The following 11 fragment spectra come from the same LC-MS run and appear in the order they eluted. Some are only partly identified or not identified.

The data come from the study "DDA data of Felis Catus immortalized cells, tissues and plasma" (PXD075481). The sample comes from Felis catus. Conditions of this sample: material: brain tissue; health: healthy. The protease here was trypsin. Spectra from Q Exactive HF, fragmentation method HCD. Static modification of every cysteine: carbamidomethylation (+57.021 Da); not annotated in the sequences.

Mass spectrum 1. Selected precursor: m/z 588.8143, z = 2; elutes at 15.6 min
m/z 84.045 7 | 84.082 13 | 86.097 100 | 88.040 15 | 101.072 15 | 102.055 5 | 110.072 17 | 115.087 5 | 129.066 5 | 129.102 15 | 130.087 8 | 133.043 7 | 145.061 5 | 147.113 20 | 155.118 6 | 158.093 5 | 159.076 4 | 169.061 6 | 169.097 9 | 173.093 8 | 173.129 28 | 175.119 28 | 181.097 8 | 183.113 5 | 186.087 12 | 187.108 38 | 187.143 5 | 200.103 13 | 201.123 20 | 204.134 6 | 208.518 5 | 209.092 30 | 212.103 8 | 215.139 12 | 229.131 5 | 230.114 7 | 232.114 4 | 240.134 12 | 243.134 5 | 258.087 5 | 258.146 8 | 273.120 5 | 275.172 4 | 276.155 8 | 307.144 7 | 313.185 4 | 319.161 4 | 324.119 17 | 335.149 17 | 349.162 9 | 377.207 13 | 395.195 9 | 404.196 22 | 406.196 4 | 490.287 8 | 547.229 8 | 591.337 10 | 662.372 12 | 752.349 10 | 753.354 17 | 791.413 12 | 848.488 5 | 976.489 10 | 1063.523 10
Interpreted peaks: 147.113: y1 | 276.155: y2 | 377.207: y3 | 490.287: y4 | 591.337: y5 | 662.372: y6 | 791.413: y7 | 976.489: y9 | 1063.523: y10 | 201.123: b2 | 258.146: b3 | 129.102: y1-H2O | 130.087: y1-NH3 | 183.113: b2-H2O | 240.134: b3-H2O | 173.129: a2 | 273.120: internal-SGQ | 84.045: imm. E-H2O | 84.082: imm. K-NH3 | 86.097: imm. L/I | 101.072: imm. Q | 102.055: imm. E
Leading candidate: LSGQEATLTEK, 99%

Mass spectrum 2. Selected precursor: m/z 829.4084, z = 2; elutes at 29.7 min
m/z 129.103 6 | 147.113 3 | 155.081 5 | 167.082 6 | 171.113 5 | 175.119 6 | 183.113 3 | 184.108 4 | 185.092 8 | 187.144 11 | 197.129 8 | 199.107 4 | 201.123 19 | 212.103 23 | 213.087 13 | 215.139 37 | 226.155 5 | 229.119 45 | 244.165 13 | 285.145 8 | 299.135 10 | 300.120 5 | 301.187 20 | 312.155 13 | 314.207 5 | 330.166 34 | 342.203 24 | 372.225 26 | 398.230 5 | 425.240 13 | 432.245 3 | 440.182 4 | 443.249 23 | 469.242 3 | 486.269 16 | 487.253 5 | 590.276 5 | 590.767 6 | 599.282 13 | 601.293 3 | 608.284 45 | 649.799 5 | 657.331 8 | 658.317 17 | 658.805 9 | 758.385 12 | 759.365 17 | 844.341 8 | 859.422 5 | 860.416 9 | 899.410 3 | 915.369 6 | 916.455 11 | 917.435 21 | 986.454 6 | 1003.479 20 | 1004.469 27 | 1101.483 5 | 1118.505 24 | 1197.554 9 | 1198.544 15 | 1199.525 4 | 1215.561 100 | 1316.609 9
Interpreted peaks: 147.113: y1 | 244.165: y2 | 301.187: y3 | 372.225: y4 | 486.269: y5 | 601.293: y6 | 658.317: y7 | 759.365: y8 | 860.416: y9 | 917.435: y10 | 1004.469: y11 | 1118.505: y12 | 1215.561: y13 | 608.284: y13++ | 1316.609: y14 | 658.805: y14++ | 229.119: b2 | 342.203: b3 | 443.249: b4 | 129.103: y1-H2O | 226.155: y2-H2O | 469.242: y5-NH3 | 986.454: y11-H2O | 1101.483: y12-NH3 | 1197.554: y13-H2O | 1198.544: y13-NH3 | 599.282: y13-H2O++ | 649.799: y14-H2O++ | 425.240: b4-H2O | 201.123: a2 | 314.207: a3 | 155.081: internal-GP | 171.113: internal-TP-CO | 184.108: internal-PN-CO | 187.144: internal-IT-CO | 197.129: internal-IT-H2O | 199.107: internal-TP | 212.103: internal-PN | 215.139: internal-IT | 299.135: internal-PNS | 312.155: internal-DIT-H2O | 330.166: internal-DIT
Leading candidate: LDITPNSGTTGN[Deamidated]NAGPK, 70%; or LDITPNSGTTGNN[Deamidated]AGPK, 25%
The peaks do not settle the modification site.

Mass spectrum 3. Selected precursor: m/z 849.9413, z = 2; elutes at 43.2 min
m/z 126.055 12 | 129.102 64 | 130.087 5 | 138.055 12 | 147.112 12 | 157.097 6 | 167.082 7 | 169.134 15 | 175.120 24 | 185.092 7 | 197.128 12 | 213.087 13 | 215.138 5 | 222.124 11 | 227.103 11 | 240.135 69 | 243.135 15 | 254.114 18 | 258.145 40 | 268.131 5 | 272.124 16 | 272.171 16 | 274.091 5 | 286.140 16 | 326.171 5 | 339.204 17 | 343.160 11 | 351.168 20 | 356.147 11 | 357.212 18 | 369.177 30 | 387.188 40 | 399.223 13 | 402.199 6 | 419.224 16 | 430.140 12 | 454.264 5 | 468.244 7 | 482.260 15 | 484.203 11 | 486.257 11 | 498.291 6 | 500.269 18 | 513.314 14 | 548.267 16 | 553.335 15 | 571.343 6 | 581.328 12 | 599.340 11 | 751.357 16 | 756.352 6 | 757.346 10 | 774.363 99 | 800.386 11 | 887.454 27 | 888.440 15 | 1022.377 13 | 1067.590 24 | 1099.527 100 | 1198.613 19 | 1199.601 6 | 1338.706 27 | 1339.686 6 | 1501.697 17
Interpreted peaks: 147.112: y1 | 419.224: y4 | 548.267: y5 | 774.363: y7 | 887.454: y8 | 1099.527: y10 | 258.145: b2 | 387.188: b3 | 500.269: b4 | 599.340: b5 | 129.102: y1-H2O | 130.087: y1-NH3 | 402.199: y4-NH3 | 756.352: y7-H2O | 757.346: y7-NH3 | 240.135: b2-H2O | 369.177: b3-H2O | 482.260: b4-H2O | 581.328: b5-H2O | 571.343: a5 | 169.134: internal-VP-CO | 185.092: internal-PD-CO | 197.128: internal-VP | 213.087: internal-PD | 215.138: internal-EI-CO | 227.103: internal-PE | 243.135: internal-EI | 326.171: internal-PDI | 356.147: internal-PEE | 484.203: internal-PEEQ
Leading candidate: EKEIVPDIPEEQGSK isolated at M+1, 99%

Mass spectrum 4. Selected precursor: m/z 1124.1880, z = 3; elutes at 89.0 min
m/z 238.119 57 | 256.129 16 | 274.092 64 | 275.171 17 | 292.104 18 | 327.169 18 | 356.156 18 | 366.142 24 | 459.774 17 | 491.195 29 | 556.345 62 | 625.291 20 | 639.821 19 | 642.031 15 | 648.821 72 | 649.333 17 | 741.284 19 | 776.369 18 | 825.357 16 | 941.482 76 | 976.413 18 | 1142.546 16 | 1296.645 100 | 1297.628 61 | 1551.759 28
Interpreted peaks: 275.171: y3 | 556.345: y6 | 941.482: y10 | 1142.546: y13 | 1296.645: y15 | 648.821: y15++ | 1551.759: y18 | 776.369: y18++ | 639.821: y15-H2O++ | 238.119: internal-PSA-H2O | 256.129: internal-PSA | 356.156: internal-PGGGS
Leading candidate: AEPSAATQSPSVSSSSSGAEPSAPGGGSPGACPALGAK isolated at M+1, 50%; or AEPSAATQ[Deamidated]SPSVSSSSSGAEPSAPGGGSPGACPALGAK, 10%; or none of these, 40%
Deamidation and a 13C precursor both add about 1 Da.

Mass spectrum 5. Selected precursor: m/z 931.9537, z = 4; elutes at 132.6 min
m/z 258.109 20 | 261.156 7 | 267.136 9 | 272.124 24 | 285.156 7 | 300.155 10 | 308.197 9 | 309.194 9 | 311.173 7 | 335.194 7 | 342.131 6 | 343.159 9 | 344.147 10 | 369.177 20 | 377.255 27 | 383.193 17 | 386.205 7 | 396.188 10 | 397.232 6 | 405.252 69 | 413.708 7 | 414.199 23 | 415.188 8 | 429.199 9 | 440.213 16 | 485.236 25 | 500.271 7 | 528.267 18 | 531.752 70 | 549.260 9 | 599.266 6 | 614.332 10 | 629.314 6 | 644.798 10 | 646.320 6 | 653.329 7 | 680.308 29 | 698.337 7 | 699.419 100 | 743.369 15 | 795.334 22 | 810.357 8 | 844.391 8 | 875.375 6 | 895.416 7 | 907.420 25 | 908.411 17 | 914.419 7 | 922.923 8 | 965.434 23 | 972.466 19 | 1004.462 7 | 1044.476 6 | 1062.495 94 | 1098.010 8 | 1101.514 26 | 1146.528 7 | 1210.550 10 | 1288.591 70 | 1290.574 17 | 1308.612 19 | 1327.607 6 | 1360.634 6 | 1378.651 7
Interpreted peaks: 335.194: y3 | 680.308: y6 | 795.334: y7 | 908.411: y8 | 965.434: y9 | 1062.495: y10 | 531.752: y10++ | 1288.591: y12 | 644.798: y12++ | 1098.010: y20++ | 1146.528: y21++ | 300.155: b3 | 429.199: b4 | 528.267: b5 | 629.314: b6 | 1044.476: y10-H2O | 698.337: b7-H2O | 914.419: b9-NH3 | 500.271: a5 | 308.197: internal-PPL | 344.147: internal-DEV | 383.193: internal-PGLD | 405.252: internal-PPPL | 599.266: internal-PGLDSE | 614.332: internal-PPPPPQ | 646.320: internal-PPPPQE
Leading candidate: ALDEVTSSQPPPLPPPPPQETQEPEPGLDSEETSK isolated at M+1, 80%; or ALDEVTSSQ[Deamidated]PPPLPPPPPQETQEPEPGLDSEETSK, 10%
Deamidation and a 13C precursor both add about 1 Da.

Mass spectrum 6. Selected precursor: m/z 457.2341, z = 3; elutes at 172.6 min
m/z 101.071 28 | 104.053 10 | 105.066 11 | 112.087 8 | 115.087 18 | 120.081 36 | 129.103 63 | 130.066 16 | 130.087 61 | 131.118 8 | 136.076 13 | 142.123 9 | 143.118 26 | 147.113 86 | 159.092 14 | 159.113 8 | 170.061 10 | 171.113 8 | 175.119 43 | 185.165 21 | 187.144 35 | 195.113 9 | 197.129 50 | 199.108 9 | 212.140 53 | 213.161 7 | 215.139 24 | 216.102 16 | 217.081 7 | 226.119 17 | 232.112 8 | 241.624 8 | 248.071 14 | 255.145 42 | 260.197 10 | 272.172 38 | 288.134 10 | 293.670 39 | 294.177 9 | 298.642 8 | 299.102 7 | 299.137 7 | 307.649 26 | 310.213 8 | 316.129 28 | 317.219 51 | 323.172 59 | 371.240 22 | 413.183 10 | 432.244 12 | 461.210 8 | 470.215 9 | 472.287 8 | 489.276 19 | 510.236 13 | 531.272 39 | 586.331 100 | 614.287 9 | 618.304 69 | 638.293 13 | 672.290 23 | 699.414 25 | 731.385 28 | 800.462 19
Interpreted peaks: 175.119: y1 | 272.172: y2 | 371.240: y3 | 531.272: y4 | 618.304: y5 | 731.385: y6 | 316.129: b2 | 413.183: b3 | 510.236: b4 | 638.293: b5 | 255.145: y2-NH3 | 288.134: a2 | 323.172: internal-PPQ | 101.071: imm. Q | 112.087: imm. R-NH3 | 159.092: imm. W
Leading candidate: WEPPQISCVPR isolated at M+1, 99%

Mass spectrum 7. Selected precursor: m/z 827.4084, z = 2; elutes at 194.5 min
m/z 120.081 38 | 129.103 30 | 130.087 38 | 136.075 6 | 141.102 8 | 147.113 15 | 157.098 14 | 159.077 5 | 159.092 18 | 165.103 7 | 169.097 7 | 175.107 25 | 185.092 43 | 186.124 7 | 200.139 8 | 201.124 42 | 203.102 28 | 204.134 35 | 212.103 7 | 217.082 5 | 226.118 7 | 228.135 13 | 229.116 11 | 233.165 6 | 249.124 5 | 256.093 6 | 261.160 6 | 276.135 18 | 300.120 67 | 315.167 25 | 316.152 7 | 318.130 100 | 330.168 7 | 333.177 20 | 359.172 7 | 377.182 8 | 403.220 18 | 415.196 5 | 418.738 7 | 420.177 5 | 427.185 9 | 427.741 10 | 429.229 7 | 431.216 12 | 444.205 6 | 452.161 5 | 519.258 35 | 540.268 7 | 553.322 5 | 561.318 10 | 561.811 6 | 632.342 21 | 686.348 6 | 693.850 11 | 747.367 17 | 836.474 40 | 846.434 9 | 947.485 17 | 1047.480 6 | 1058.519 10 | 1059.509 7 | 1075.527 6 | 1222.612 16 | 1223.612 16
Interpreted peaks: 147.113: y1 | 204.134: y2 | 333.177: y3 | 519.258: y4 | 632.342: y5 | 747.367: y6 | 846.434: y7 | 947.485: y8 | 1222.612: y10 | 203.102: b2 | 318.130: b3 | 431.216: b4 | 129.103: y1-H2O | 130.087: y1-NH3 | 186.124: y2-H2O | 315.167: y3-H2O | 316.152: y3-NH3 | 1058.519: y9-NH3 | 185.092: b2-H2O | 300.120: b3-H2O | 175.107: a2 | 403.220: a4 | 201.124: internal-TV | 217.082: internal-TD | 229.116: internal-DI | 233.165: internal-IF-CO | 261.160: internal-IF | 276.135: internal-FQ | 330.168: internal-TDI | 359.172: internal-FQT-H2O | 377.182: internal-FQT | 415.196: internal-DLW | 120.081: imm. F | 159.092: imm. W | 1223.612: y10 isotope
Leading candidate: TTDIFQTVDLWEGK isolated at M+1, 85%; or none of these, 15%

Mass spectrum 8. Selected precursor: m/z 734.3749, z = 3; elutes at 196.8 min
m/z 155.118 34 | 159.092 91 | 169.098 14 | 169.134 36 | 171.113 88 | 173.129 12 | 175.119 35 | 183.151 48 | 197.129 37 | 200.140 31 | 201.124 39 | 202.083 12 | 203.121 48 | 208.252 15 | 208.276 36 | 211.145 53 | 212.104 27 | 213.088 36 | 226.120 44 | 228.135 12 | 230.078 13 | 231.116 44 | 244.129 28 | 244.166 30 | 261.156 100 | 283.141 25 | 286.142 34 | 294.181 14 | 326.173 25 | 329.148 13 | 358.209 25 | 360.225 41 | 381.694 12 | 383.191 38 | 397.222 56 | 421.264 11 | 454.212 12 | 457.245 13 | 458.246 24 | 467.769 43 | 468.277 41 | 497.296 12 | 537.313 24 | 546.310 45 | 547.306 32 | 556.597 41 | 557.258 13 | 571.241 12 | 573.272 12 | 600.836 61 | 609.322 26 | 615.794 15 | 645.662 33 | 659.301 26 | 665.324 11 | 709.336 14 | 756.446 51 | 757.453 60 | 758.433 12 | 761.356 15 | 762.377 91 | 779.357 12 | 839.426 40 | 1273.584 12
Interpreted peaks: 175.119: y1 | 421.264: y3 | 665.324: y5 | 762.377: y6 | 381.694: y6++ | 230.078: b2 | 329.148: b3 | 557.258: b5 | 202.083: a2
Leading candidate: NDVLDSLGVSPDLLPEDFVR isolated at M+1, 85%; or none of these, 15%

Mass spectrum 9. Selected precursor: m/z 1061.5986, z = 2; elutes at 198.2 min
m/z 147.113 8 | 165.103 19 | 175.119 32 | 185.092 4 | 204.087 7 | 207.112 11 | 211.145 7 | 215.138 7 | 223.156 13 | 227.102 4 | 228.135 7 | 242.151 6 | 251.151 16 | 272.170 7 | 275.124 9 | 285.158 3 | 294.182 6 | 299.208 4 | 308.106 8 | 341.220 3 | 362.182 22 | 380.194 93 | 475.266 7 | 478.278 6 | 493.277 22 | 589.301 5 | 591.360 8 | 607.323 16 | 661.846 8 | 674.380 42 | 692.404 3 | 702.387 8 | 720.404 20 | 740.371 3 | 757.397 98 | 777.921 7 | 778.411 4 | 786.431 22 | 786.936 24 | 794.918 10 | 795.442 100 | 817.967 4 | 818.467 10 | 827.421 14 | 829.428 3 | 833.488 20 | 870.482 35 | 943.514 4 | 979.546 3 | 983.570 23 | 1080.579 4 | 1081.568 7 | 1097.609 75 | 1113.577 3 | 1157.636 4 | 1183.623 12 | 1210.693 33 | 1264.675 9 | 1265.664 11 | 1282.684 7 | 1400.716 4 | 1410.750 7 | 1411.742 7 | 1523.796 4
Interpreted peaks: 175.119: y1 | 272.170: y2 | 827.421: y7 | 1183.623: y11 | 1282.684: y12 | 1410.750: y13 | 1264.675: y12-H2O | 1265.664: y12-NH3 | 1411.742: y13 isotope
Leading candidate: VTGVQLLQVATALPIACNPR isolated at M+1, 40%; or VTGVQ[Deamidated]LLQVATALPIACNPR, 5%; or none of these, 55%
Deamidation and a 13C precursor both add about 1 Da.

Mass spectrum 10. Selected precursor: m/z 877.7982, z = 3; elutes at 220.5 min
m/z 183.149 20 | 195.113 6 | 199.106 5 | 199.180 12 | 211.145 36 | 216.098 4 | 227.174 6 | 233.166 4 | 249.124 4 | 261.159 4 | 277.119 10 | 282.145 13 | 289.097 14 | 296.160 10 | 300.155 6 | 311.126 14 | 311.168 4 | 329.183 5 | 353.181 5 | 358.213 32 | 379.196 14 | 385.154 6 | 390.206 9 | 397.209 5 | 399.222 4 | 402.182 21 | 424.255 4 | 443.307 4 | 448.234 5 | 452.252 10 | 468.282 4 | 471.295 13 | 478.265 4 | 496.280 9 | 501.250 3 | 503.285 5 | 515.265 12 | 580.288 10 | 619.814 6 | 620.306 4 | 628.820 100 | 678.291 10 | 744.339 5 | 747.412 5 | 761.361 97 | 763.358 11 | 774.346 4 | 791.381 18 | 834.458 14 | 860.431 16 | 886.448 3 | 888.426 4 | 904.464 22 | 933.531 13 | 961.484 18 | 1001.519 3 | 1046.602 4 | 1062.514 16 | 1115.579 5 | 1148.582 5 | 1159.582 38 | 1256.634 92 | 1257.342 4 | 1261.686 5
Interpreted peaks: 448.234: y3 | 761.361: y6 | 860.431: y7 | 961.484: y8 | 1062.514: y9 | 1159.582: y10 | 580.288: y10++ | 1256.634: y11 | 628.820: y11++ | 277.119: b2 | 390.206: b3 | 678.291: b5 | 791.381: b6 | 904.464: b7 | 1001.519: b8 | 1261.686: b10 | 744.339: y6-NH3 | 619.814: y11-H2O++ | 620.306: y11-NH3++ | 774.346: b6-NH3 | 886.448: b7-H2O | 249.124: a2 | 183.149: internal-LP-CO | 195.113: internal-PP | 199.106: internal-PT | 199.180: internal-LL-CO | 211.145: internal-LP | 227.174: internal-LL | 233.166: internal-LF-CO | 261.159: internal-LF | 282.145: internal-PTT-H2O | 289.097: internal-CQ | 296.160: internal-PPT | 300.155: internal-PTT | 358.213: internal-PLF | 397.209: internal-PPTT | 399.222: internal-PTTV | 402.182: internal-LCQ | 471.295: internal-LPLF | 496.280: internal-PPTTV | 515.265: internal-LCQL
Leading candidate: FELCQLLPLFLPPTTVPSECLR isolated at M+1, 99%

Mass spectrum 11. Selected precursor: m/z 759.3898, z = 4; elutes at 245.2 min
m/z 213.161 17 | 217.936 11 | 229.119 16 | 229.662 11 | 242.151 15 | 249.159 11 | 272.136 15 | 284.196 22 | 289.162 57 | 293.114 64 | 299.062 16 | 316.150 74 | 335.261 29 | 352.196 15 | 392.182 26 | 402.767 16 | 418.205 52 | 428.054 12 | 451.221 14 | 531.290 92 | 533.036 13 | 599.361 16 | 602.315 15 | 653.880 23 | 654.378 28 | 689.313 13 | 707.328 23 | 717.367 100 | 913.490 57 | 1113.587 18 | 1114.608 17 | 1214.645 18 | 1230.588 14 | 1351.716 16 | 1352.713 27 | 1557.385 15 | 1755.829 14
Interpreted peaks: 289.162: y2 | 418.205: y3 | 531.290: y4 | 717.367: y5 | 913.490: y7 | 1214.645: y10 | 1351.716: y11 | 316.150: b3 | 707.328: b6 | 272.136: y2-NH3 | 689.313: b6-H2O | 213.161: internal-VI | 229.119: internal-DL | 242.151: internal-IQ | 284.196: internal-GLL | 293.114: internal-YE | 352.196: internal-LHT | 392.182: internal-DLY | 1352.713: y11 isotope
Leading candidate: SDLYEVIQSTFDGLLHTSLPVWLENR isolated at M+2, 80%; or SDLYEVIQ[Deamidated]STFDGLLHTSLPVWLENR isolated at M+1, 10%
Deamidation and a 13C precursor both add about 1 Da.